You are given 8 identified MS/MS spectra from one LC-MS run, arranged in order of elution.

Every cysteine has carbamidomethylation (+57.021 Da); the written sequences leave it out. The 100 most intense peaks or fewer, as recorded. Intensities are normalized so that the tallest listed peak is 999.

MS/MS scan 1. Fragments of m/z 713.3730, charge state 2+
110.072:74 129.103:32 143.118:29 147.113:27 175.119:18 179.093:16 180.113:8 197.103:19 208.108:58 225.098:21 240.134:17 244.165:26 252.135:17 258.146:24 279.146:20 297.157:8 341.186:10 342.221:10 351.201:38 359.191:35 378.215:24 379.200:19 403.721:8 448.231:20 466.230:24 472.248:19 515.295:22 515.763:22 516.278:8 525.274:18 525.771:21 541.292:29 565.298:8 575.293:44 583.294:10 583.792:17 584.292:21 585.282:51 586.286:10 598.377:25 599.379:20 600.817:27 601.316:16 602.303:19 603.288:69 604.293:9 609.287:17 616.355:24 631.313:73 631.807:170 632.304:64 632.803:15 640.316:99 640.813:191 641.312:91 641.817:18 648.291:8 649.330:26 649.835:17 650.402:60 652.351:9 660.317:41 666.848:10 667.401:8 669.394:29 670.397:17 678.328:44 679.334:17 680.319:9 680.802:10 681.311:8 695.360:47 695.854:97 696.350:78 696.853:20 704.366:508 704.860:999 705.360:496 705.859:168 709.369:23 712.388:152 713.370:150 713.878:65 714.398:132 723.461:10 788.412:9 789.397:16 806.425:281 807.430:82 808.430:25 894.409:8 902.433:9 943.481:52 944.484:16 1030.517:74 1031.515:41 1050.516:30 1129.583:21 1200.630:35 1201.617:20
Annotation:
* 110.072 = imm(H)
* 129.103 = y1-H2O
* 147.113 = y1
* 197.103 = int SH-CO
* 208.108 = b2-H2O
* 225.098 = int SH
* 240.134 = int AVS-H2O
* 258.146 = int AVS
* 279.146 = b3-H2O
* 297.157 = b3
* 341.186 = y3-H2O
* 359.191 = y3
* 378.215 = b4-H2O
* 379.200 = b4-NH3
* 403.721 = y7++
* 466.230 = b5-NH3
* 472.248 = y8++
* 515.295 = y4
* 515.763 = y9++
* 525.274 = b10-H2O++
* 525.771 = b10-NH3++
* 565.298 = y10++
* 600.817 = y11++
* 601.316 = y11++ 13C
* 602.303 = b6-H2O
* 603.288 = b6-NH3
* 604.293 = b6-NH3 13C
* 631.313 = b12-H2O++
* 631.807 = b12-NH3++
* 632.304 = b12-NH3++ 13C
* 632.803 = b12-NH3++ 13C2
* 640.316 = b12++
* 649.330 = y12++
* 649.835 = y12++ 13C
* 652.351 = y5
* 660.317 = int PGHRPD
* 704.366 = prec-H2O++
* 704.860 = prec-NH3++
* 705.360 = prec-NH3++ 13C
* 705.859 = prec-NH3++ 13C2
* 709.369 = y6
* 713.370 = prec++
* 713.878 = prec++ 13C
* 788.412 = y7-H2O
* 789.397 = y7-NH3
* 806.425 = y7
* 807.430 = y7 13C
* 808.430 = y7 13C2
* 894.409 = b9-NH3
* 943.481 = y8
* 944.484 = y8 13C
* 1030.517 = y9
* 1031.515 = y9 13C
* 1050.516 = b10-NH3
* 1129.583 = y10
* 1200.630 = y11
Sequences that fit:
1) QPAVSHPGHRPDK	99%
Formula: C61H96N22O18
Calculated monoisotopic mass: 1424.7273 Da

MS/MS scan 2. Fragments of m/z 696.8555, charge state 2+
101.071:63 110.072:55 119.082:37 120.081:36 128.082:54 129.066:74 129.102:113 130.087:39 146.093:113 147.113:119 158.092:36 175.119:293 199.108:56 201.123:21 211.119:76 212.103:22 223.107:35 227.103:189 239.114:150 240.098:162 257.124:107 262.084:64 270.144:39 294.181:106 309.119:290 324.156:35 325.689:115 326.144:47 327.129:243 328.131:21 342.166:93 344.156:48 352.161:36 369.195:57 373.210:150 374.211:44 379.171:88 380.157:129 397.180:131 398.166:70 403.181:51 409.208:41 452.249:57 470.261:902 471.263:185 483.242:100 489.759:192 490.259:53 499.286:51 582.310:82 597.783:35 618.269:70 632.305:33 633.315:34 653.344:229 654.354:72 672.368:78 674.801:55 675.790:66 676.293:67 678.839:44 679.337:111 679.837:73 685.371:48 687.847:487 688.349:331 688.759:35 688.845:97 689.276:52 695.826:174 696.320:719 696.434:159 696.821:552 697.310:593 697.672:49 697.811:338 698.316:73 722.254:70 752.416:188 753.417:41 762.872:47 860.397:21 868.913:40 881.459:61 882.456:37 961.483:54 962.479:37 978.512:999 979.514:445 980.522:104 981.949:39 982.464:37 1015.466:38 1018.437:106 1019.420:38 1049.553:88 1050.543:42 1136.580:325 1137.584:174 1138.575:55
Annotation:
* 101.071 = a1
* 110.072 = imm(H)
* 158.092 = y1-NH3
* 175.119 = y1
* 199.108 = int PQ[Deamidated]-CO
* 227.103 = int PQ[Deamidated]
* 239.114 = b2-H2O
* 240.098 = b2-NH3
* 257.124 = b2
* 326.144 = b3-H2O
* 327.129 = b3-NH3
* 328.131 = b3-NH3 13C
* 344.156 = b3
* 369.195 = y3
* 397.180 = b4-H2O
* 398.166 = b4-NH3
* 483.242 = y4
* 489.759 = y9++
* 490.259 = y9++ 13C
* 582.310 = y5
* 653.344 = y6
* 687.847 = prec-H2O++
* 688.349 = prec-H2O++ 13C
* 688.845 = prec-H2O++ 13C2
* 752.416 = y7
* 753.417 = y7 13C
* 881.459 = y8
* 882.456 = y8 13C
* 961.483 = y9-NH3
* 962.479 = y9-NH3 13C
* 978.512 = y9
* 979.514 = y9 13C
* 980.522 = y9 13C2
* 1049.553 = y10
* 1136.580 = y11
* 1137.584 = y11 13C
Sequences that fit:
1) QQSAPQ[Deamidated]VAVNGHR	99%
Formula: C57H93N21O20
Calculated monoisotopic mass: 1391.6906 Da

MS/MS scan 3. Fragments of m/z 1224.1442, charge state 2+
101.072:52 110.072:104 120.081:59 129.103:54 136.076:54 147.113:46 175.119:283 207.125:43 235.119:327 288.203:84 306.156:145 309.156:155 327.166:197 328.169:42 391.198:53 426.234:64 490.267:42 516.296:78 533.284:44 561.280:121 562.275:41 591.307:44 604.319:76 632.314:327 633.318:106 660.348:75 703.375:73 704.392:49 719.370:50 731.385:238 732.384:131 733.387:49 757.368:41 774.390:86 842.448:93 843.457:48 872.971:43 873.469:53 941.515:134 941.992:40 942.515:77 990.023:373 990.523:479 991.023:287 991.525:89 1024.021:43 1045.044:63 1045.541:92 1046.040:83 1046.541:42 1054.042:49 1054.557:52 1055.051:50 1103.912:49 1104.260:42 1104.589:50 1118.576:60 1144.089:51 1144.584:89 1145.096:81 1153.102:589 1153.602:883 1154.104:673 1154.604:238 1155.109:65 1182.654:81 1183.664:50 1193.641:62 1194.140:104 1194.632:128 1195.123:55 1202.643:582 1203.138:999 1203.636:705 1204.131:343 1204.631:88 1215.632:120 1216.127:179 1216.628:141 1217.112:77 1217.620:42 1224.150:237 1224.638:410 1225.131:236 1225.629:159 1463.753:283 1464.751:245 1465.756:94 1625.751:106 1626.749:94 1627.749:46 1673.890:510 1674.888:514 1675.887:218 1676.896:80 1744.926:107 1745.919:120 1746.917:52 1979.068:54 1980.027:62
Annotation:
* 101.072 = imm(Q)
* 110.072 = imm(H)
* 120.081 = imm(F)
* 175.119 = y1
* 306.156 = int PHA
* 309.156 = int PTQ-H2O
* 327.166 = int PTQ
* 328.169 = int PTQ 13C
* 490.267 = y4
* 516.296 = int PHAPI
* 561.280 = int PTQPH
* 591.307 = y5
* 632.314 = int PTQPHA
* 633.318 = int PTQPHA 13C
* 719.370 = y6
* 757.368 = b7-NH3
* 774.390 = b7
* 872.971 = y16++
* 873.469 = y16++ 13C
* 941.515 = y17++
* 990.023 = y18++
* 990.523 = y18++ 13C
* 991.023 = y18++ 13C2
* 991.525 = y18++ 13C3
* 1045.044 = y19-H2O++
* 1045.541 = y19-NH3++
* 1046.040 = y19-NH3++ 13C
* 1046.541 = y19-NH3++ 13C2
* 1054.042 = y19++
* 1104.589 = y20++
* 1118.576 = y10
* 1144.089 = y21-H2O++
* 1144.584 = y21-NH3++
* 1145.096 = y21-NH3++ 13C
* 1153.102 = y21++
* 1153.602 = y21++ 13C
* 1154.104 = y21++ 13C2
* 1154.604 = y21++ 13C3
* 1215.632 = prec-NH3++
* 1216.127 = prec-NH3++ 13C
* 1216.628 = prec-NH3++ 13C2
* 1463.753 = y13
* 1464.751 = y13 13C
* 1465.756 = y13 13C2
* 1673.890 = y15
* 1674.888 = y15 13C
* 1675.887 = y15 13C2
* 1676.896 = y15 13C3
* 1744.926 = y16
* 1745.919 = y16 13C
* 1746.917 = y16 13C2
* 1979.068 = y18
Sequences that fit:
1) [Carbamyl]-VPTQPHAPIPTFGQTIQTTVDR	99%
Formula: C108H171N31O34
Calculated monoisotopic mass: 2446.2605 Da

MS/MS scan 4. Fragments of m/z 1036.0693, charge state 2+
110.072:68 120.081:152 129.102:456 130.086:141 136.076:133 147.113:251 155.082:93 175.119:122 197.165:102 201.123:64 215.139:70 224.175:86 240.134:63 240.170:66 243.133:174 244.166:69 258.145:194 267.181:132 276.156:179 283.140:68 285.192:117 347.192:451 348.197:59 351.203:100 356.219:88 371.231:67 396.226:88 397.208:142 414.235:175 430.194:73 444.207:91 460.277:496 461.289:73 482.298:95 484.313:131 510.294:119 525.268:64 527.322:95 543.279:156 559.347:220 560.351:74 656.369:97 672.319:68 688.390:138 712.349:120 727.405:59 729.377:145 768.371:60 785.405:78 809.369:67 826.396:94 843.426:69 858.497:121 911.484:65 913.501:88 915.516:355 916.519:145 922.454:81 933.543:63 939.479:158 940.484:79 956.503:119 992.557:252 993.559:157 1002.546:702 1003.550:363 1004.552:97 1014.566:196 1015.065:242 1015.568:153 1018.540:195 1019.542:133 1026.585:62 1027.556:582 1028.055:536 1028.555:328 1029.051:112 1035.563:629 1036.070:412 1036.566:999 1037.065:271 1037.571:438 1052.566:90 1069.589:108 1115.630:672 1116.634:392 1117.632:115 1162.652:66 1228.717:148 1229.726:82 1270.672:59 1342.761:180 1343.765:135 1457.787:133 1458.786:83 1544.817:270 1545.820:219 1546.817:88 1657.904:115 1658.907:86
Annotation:
* 129.102 = y1-H2O
* 130.086 = y1-NH3
* 147.113 = y1
* 201.123 = int LS
* 215.139 = int LE-CO
* 243.133 = int LE
* 258.145 = y2-H2O
* 267.181 = b2-H2O
* 276.156 = y2
* 285.192 = b2
* 347.192 = y3
* 348.197 = y3 13C
* 356.219 = int LEL
* 371.231 = int IISG
* 396.226 = b3-H2O
* 397.208 = b3-NH3
* 414.235 = b3
* 430.194 = int LSDN
* 460.277 = y4
* 510.294 = b4-NH3
* 527.322 = b4
* 559.347 = y5
* 560.351 = y5 13C
* 688.390 = y6
* 712.349 = b6-NH3
* 729.377 = b6
* 826.396 = b7-NH3
* 843.426 = b7
* 858.497 = y8
* 915.516 = y9
* 916.519 = y9 13C
* 939.479 = b8-NH3
* 940.484 = b8-NH3 13C
* 956.503 = b8
* 1002.546 = y10
* 1003.550 = y10 13C
* 1004.552 = y10 13C2
* 1027.556 = prec-NH3++
* 1028.055 = prec-NH3++ 13C
* 1028.555 = prec-NH3++ 13C2
* 1029.051 = prec-NH3++ 13C3
* 1036.070 = prec++
* 1036.566 = prec++ 13C
* 1037.065 = prec++ 13C2
* 1037.571 = prec++ 13C3
* 1052.566 = b9-NH3
* 1069.589 = b9
* 1115.630 = y11
* 1116.634 = y11 13C
* 1117.632 = y11 13C2
* 1228.717 = y12
* 1229.726 = y12 13C
* 1270.672 = b12
* 1342.761 = y13
* 1343.765 = y13 13C
* 1457.787 = y14
* 1458.786 = y14 13C
* 1544.817 = y15
* 1545.820 = y15 13C
* 1546.817 = y15 13C2
* 1657.904 = y16
* 1658.907 = y16 13C
Sequences that fit:
1) [Carbamyl]-KLELSDNIISGGLEVLAEK	99%
Formula: C90H155N23O32
Calculated monoisotopic mass: 2070.1209 Da

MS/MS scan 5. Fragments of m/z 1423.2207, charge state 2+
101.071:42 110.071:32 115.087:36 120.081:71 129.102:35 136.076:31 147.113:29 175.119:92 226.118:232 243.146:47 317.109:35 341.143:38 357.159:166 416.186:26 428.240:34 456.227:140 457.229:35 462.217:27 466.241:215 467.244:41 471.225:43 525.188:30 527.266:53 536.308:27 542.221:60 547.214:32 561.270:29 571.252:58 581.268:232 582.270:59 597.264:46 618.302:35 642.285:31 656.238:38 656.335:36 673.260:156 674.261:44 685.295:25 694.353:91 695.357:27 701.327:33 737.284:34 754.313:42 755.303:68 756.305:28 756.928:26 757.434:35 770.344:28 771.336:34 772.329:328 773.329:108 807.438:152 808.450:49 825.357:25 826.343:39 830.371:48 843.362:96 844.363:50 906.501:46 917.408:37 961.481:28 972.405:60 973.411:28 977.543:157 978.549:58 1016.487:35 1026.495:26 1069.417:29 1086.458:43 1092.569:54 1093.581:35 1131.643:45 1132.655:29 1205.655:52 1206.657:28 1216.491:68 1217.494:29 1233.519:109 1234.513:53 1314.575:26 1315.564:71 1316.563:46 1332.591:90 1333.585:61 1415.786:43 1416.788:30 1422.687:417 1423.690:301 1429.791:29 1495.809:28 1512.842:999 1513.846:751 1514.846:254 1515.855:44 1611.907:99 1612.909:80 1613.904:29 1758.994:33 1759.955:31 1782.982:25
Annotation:
* 101.071 = imm(Q)
* 120.081 = imm(F)
* 136.076 = imm(Y)
* 175.119 = y1
* 226.118 = int PQ
* 317.109 = b3
* 341.143 = int DPQ
* 357.159 = int PQM
* 456.227 = int PQMV
* 457.229 = int PQMV 13C
* 466.241 = y3
* 467.244 = y3 13C
* 525.188 = b5-NH3
* 527.266 = int PQMVA
* 536.308 = int PPLLD
* 542.221 = b5
* 581.268 = y4
* 582.270 = y4 13C
* 656.238 = b6-NH3
* 673.260 = b6
* 674.261 = b6 13C
* 694.353 = y5
* 695.357 = y5 13C
* 754.313 = b7-H2O
* 755.303 = b7-NH3
* 756.305 = b7-NH3 13C
* 756.928 = y13++
* 757.434 = y13++ 13C
* 772.329 = b7
* 773.329 = b7 13C
* 807.438 = y6
* 825.357 = b8-H2O
* 826.343 = b8-NH3
* 843.362 = b8
* 844.363 = b8 13C
* 906.501 = y7
* 972.405 = b9
* 973.411 = b9 13C
* 977.543 = y8
* 978.549 = y8 13C
* 1069.417 = b10-NH3
* 1086.458 = b10
* 1092.569 = y9
* 1093.581 = y9 13C
* 1205.655 = y10
* 1206.657 = y10 13C
* 1216.491 = b11-NH3
* 1217.494 = b11-NH3 13C
* 1233.519 = b11
* 1234.513 = b11 13C
* 1314.575 = b12-H2O
* 1315.564 = b12-NH3
* 1316.563 = b12-NH3 13C
* 1332.591 = b12
* 1333.585 = b12 13C
* 1415.786 = y12
* 1416.788 = y12 13C
* 1495.809 = y13-NH3
* 1512.842 = y13
* 1513.846 = y13 13C
* 1514.846 = y13 13C2
* 1515.855 = y13 13C3
* 1611.907 = y14
* 1612.909 = y14 13C
* 1613.904 = y14 13C2
* 1758.994 = y15
Sequences that fit:
1) SNDPQMVAENFVPPLLDAVLIDYQR picked at isotope +1	90%
Formula: C127H198N32O40S
Calculated monoisotopic mass: 2843.4164 Da

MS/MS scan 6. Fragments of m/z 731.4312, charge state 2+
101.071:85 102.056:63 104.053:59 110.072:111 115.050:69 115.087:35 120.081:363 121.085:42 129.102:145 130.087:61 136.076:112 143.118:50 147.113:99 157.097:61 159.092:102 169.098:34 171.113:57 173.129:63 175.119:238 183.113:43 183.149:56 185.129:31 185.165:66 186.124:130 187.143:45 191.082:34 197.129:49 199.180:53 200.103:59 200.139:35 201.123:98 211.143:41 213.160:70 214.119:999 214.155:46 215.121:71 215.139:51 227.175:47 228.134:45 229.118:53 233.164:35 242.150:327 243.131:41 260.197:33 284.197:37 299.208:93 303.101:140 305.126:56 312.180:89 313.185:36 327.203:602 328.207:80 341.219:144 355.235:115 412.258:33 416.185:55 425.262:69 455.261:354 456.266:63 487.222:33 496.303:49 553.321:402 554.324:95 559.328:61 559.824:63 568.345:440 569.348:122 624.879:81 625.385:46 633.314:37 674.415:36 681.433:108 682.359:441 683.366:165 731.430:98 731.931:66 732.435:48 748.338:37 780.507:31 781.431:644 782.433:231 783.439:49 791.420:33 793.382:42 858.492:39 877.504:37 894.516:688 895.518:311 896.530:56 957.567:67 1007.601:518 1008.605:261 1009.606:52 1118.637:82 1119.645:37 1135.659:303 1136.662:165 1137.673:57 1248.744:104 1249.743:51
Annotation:
* 101.071 = imm(Q)
* 102.056 = imm(E)
* 110.072 = imm(H)
* 115.050 = b1
* 175.119 = y1
* 185.129 = int AL
* 185.165 = int VL-CO
* 186.124 = a2
* 199.180 = int LL-CO
* 201.123 = int VE-CO
* 213.160 = int VL
* 214.119 = b2
* 214.155 = int LQ-CO
* 215.121 = b2 13C
* 227.175 = int LL
* 229.118 = int VE
* 242.150 = int LQ
* 299.208 = a3
* 312.180 = y2
* 313.185 = y2 13C
* 327.203 = b3
* 328.207 = b3 13C
* 341.219 = int VLQ
* 355.235 = int LQL
* 425.262 = y3
* 455.261 = b4
* 456.266 = b4 13C
* 496.303 = y4
* 553.321 = y5
* 554.324 = y5 13C
* 559.328 = y10-H2O++
* 559.824 = y10-NH3++
* 568.345 = b5
* 569.348 = b5 13C
* 624.879 = y11++
* 625.385 = y11++ 13C
* 674.415 = y12++
* 681.433 = b6
* 682.359 = y6
* 683.366 = y6 13C
* 731.430 = prec++
* 731.931 = prec++ 13C
* 732.435 = prec++ 13C2
* 781.431 = y7
* 782.433 = y7 13C
* 783.439 = y7 13C2
* 894.516 = y8
* 895.518 = y8 13C
* 1007.601 = y9
* 1008.605 = y9 13C
* 1009.606 = y9 13C2
* 1118.637 = y10-NH3
* 1119.645 = y10-NH3 13C
* 1135.659 = y10
* 1136.662 = y10 13C
* 1137.673 = y10 13C2
* 1248.744 = y11
* 1249.743 = y11 13C
Sequences that fit:
1) [Carbamyl]-AVLQLLVEGALHR	99%
Formula: C65H112N20O18
Calculated monoisotopic mass: 1460.8463 Da

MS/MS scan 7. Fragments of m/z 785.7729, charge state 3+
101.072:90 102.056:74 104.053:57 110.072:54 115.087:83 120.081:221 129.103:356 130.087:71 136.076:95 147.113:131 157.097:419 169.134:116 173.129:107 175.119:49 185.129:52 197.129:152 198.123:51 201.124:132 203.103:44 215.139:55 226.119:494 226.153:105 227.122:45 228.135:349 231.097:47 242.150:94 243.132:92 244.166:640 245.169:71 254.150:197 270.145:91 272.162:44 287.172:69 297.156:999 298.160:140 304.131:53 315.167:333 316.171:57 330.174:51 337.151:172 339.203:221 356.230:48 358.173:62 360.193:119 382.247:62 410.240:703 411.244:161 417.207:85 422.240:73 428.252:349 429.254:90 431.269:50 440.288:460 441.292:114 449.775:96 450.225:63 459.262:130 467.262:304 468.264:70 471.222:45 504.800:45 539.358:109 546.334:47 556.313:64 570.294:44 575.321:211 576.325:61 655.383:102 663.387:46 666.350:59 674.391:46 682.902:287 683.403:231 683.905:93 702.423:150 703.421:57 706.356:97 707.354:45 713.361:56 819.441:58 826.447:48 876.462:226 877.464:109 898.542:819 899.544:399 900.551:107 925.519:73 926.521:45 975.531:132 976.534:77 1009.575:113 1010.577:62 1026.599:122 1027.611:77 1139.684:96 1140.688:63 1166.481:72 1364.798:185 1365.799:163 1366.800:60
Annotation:
* 101.072 = imm(Q)
* 102.056 = imm(E)
* 120.081 = imm(F)
* 129.103 = a1
* 130.087 = y1-NH3
* 136.076 = imm(Y)
* 147.113 = y1
* 157.097 = b1
* 169.134 = int PV-CO
* 173.129 = int SL-CO
* 197.129 = int PV
* 198.123 = int PQ-CO
* 201.124 = int SL
* 215.139 = int LE-CO
* 226.119 = int PQ
* 226.153 = y2-H2O
* 227.122 = int PQ 13C
* 228.135 = b2
* 242.150 = int QI
* 243.132 = int LE
* 244.166 = y2
* 245.169 = y2 13C
* 254.150 = int ASL-H2O
* 272.162 = int ASL
* 287.172 = a3
* 297.156 = b3-H2O
* 298.160 = b3-H2O 13C
* 315.167 = b3
* 316.171 = b3 13C
* 339.203 = int PQI
* 360.193 = int PVY
* 410.240 = b4-H2O
* 411.244 = b4-H2O 13C
* 428.252 = b4
* 429.254 = b4 13C
* 440.288 = y4
* 441.292 = y4 13C
* 449.775 = y8++
* 459.262 = int PVYV
* 467.262 = int PQIQ
* 468.264 = int PQIQ 13C
* 539.358 = y5
* 556.313 = int PVYVP
* 575.321 = b5
* 576.325 = b5 13C
* 655.383 = int PVYVPV
* 663.387 = int PQIQPV
* 674.391 = y12-NH3++
* 682.902 = y12++
* 683.403 = y12++ 13C
* 683.905 = y12++ 13C2
* 702.423 = y6
* 703.421 = y6 13C
* 898.542 = y8
* 899.544 = y8 13C
* 900.551 = y8 13C2
* 1009.575 = y9-NH3
* 1010.577 = y9-NH3 13C
* 1026.599 = y9
* 1027.611 = y9 13C
* 1139.684 = y10
* 1140.688 = y10 13C
* 1364.798 = y12
* 1365.799 = y12 13C
* 1366.800 = y12 13C2
Sequences that fit:
1) [Carbamyl]-LASLFSSLEPQIQPVYVPVPK	99%
Formula: C111H175N25O31
Calculated monoisotopic mass: 2354.2886 Da

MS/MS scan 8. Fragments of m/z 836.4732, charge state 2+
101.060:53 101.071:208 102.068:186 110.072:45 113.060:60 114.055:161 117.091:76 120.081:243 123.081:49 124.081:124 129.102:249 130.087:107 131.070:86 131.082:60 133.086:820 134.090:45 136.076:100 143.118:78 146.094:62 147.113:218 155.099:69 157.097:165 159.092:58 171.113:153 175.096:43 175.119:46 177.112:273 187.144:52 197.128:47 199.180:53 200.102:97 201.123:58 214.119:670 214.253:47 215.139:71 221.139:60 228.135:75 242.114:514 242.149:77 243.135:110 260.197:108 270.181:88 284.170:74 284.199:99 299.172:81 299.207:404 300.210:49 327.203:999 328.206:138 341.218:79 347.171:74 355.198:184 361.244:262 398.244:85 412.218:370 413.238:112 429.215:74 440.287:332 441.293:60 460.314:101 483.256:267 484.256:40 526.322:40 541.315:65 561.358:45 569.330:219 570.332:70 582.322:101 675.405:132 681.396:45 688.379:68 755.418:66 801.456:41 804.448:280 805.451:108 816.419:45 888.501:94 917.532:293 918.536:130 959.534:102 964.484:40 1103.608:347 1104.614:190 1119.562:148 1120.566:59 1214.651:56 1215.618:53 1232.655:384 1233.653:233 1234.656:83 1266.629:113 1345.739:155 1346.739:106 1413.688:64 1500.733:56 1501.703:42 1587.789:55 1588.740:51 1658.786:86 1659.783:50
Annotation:
* 129.102 = a1
* 130.087 = y1-NH3
* 143.118 = int GL-CO
* 147.113 = y1
* 157.097 = b1
* 159.092 = imm(W)
* 171.113 = int GL
* 187.144 = int TL-CO
* 197.128 = int TL-H2O
* 201.123 = int TV
* 214.119 = b2
* 215.139 = int TL
* 243.135 = int IE
* 260.197 = y2
* 284.199 = int GLI
* 299.207 = a3
* 300.210 = a3 13C
* 327.203 = b3
* 328.206 = b3 13C
* 361.244 = y3
* 413.238 = int GLIE
* 429.215 = int IEW
* 440.287 = b4
* 441.293 = b4 13C
* 460.314 = y4
* 561.358 = y5
* 569.330 = b5
* 570.332 = b5 13C
* 675.405 = y6
* 804.448 = y7
* 805.451 = y7 13C
* 917.532 = y8
* 918.536 = y8 13C
* 1103.608 = y9
* 1104.614 = y9 13C
* 1214.651 = y10-H2O
* 1215.618 = y10-NH3
* 1232.655 = y10
* 1233.653 = y10 13C
* 1234.656 = y10 13C2
* 1345.739 = y11
* 1346.739 = y11 13C
Sequences that fit:
1) [Carbamyl]-LGLIEWLENTVTLK	99%
Formula: C77H126N18O23
Calculated monoisotopic mass: 1670.9243 Da

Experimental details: Taxonomy: Homo sapiens. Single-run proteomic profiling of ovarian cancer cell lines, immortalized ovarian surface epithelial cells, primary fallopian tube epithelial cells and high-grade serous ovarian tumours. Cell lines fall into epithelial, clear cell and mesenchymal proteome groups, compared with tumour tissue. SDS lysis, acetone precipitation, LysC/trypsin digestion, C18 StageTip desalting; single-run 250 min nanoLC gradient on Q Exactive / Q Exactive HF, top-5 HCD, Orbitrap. Sample conditions: material: cell line; strain: SNU119. Enzyme used for proteolysis: trypsin. MS/MS fragmentation: HCD.